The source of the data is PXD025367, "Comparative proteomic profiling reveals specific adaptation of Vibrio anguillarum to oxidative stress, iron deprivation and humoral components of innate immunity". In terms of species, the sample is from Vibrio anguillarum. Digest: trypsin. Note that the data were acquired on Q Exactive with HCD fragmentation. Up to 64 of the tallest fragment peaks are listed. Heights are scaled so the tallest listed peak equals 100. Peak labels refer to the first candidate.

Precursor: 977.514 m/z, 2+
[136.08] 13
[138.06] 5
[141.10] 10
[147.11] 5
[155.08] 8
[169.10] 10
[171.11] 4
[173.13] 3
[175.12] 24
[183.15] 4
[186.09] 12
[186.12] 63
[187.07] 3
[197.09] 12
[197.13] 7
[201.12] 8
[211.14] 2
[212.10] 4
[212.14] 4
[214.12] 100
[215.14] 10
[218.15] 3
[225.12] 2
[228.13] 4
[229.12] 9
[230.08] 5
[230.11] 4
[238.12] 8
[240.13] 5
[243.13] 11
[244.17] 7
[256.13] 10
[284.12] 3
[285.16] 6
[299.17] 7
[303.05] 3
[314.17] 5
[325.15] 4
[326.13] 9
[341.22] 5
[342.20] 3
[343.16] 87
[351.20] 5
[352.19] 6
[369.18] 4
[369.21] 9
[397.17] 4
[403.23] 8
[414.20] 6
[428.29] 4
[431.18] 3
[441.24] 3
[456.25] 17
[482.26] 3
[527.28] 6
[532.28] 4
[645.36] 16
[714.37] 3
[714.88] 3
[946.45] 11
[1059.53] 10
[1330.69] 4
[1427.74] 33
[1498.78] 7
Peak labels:
m/z 175.12: y1 +R
m/z 403.23: y3 +LD
m/z 532.28: y4 +E
m/z 645.36: y5 +L
m/z 946.45: y8 +GED
m/z 1059.53: y9 +I
m/z 1330.69: y12 +GTI
m/z 1427.74: y13 +P
m/z 714.37: y13 2+
m/z 1498.78: y14 +A
m/z 214.12: b2 +NV
m/z 343.16: b3 +E
m/z 456.25: b4 +I
m/z 527.28: b5 +A
m/z 197.09: b2-NH3
m/z 325.15: b3-H2O
m/z 326.13: b3-NH3
m/z 186.12: a2
m/z 141.10: int(AP-CO)
m/z 155.08: int(PG)
m/z 169.10: int(AP)
m/z 171.11: int(IG)
m/z 187.07: int(GE)
m/z 197.13: int(TI-H2O)
m/z 201.12: int(VE-CO)
m/z 215.14: int(TI)
m/z 225.12: int(EI-H2O)
m/z 229.12: int(VE)
m/z 238.12: int(PGT-H2O)
m/z 243.13: int(EI)
m/z 256.13: int(PGT)
m/z 314.17: int(EIA)
m/z 342.20: int(VEI)
m/z 369.21: int(PGTI)
m/z 714.88: y13 2+ M+1
Best hit: NVEIAPGTIIGEDLELDR
Match confidence: very strong, 99%
Lower-ranked matches: none
Modifications: none; Cleavages seen: 11 of 17; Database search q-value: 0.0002; Taxon: Vibrio anguillarum; Neutral mass: 1953.013 Da; Stretches of unproven order: N1-V2, G7-I9, G11-D13, L16-D17